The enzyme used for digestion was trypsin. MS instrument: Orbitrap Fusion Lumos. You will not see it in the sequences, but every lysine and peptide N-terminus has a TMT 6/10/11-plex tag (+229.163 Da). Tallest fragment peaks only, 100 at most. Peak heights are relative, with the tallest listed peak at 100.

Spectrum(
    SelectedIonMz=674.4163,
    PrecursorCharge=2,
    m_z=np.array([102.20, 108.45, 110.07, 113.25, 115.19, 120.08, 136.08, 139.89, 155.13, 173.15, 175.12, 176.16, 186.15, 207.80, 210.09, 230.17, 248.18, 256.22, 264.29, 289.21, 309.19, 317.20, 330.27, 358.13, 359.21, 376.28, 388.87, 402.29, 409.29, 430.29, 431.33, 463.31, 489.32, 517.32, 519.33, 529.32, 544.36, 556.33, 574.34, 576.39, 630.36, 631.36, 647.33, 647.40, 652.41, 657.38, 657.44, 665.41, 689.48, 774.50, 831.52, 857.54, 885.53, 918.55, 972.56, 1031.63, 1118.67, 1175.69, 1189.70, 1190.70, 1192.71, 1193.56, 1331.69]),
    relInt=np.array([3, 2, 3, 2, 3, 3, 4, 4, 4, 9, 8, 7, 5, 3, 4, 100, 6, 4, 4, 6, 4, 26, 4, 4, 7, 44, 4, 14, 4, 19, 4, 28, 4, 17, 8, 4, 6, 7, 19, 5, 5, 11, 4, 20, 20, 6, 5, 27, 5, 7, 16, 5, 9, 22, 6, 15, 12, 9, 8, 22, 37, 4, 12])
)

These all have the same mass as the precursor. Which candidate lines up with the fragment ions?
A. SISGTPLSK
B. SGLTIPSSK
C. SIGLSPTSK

A
Tally of matched b and y ions: 13 for A, 7 for B and 8 for C.

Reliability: 0.99
Labelled peaks:
m/z 230.17: whole tag
m/z 376.28: y1
m/z 463.31: y2
m/z 665.41: precursor-H2O++
m/z 317.20: b1
m/z 918.55: y7
m/z 430.29: b2
m/z 574.34: b4
m/z 517.32: b3
m/z 831.52: y6
m/z 1031.63: y8
m/z 402.29: a2
m/z 885.53: b7
m/z 774.50: y5
m/z 556.33: b4-H2O
m/z 972.56: b8
m/z 289.21: a1
m/z 657.38: b5-H2O
m/z 857.54: a7
m/z 576.39: y3
m/z 489.32: a3